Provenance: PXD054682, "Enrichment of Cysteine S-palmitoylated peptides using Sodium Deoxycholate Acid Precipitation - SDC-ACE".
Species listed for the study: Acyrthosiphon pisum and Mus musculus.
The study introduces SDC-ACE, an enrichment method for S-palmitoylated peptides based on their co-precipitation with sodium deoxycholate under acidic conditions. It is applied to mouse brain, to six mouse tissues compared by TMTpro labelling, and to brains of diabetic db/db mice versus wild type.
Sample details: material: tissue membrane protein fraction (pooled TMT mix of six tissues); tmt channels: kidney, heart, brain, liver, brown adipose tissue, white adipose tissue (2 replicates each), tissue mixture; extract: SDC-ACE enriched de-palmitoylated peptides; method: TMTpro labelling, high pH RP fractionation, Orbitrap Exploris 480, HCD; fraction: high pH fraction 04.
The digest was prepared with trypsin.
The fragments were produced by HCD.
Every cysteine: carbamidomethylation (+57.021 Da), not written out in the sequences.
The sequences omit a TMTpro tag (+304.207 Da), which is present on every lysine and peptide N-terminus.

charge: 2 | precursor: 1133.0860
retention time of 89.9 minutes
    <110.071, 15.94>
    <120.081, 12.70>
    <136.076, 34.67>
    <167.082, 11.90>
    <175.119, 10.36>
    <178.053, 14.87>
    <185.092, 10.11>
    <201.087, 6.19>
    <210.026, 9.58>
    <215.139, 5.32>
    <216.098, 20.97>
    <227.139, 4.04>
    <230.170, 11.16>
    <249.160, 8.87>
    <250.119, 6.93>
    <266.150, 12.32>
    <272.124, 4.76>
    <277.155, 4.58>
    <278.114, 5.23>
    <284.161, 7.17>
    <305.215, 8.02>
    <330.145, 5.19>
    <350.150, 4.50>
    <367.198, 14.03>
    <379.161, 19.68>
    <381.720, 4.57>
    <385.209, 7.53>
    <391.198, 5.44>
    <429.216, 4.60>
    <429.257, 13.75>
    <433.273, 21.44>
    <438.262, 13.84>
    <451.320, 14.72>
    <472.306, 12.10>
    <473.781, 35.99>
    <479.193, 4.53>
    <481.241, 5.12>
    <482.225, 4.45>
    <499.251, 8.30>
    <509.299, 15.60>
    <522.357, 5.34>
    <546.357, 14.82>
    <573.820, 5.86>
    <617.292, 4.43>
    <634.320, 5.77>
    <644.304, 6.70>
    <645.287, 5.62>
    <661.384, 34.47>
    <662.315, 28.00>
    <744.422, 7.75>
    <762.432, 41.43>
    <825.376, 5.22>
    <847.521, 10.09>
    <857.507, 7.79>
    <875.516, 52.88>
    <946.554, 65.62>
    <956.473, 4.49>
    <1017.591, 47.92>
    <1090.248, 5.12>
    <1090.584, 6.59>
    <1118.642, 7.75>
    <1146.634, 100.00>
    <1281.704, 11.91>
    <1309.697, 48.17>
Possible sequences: {"QIDTLAAEYPSVTNYLY": 0.99}
Chemical formula: C98[13C]7H158N20[15N]2O33
Backbone bonds with an ion: 9 of 16
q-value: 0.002
Taxon: Mus musculus
Precursor neutral mass: 2264.157 Da
Peptide ends: one end was not made by the enzyme
Annotation: imm Y = 136.076; internal PS-H2O = 167.082; internal PS = 185.092; internal AE = 201.087; internal TL = 215.139; internal TN = 216.098; internal NY-CO = 250.119; internal PSV-H2O = 266.150; internal AAE = 272.124; y2-H2O = 277.155; internal NY = 278.114; internal PSV = 284.161; tag ion = 305.215; internal TNY = 379.161; internal LAAE = 385.209; internal NYL = 391.198; b1 = 433.273; internal PSVTN = 499.251; b2 = 546.357; b3 = 661.384; internal PSVTNY = 662.315; b4-H2O = 744.422; b4 = 762.432; a5 = 847.521; b5-H2O = 857.507; b5 = 875.516; b6 = 946.554; y8 = 956.473; b7 = 1017.591; a8 = 1118.642; b8 = 1146.634; a9 = 1281.704; b9 = 1309.697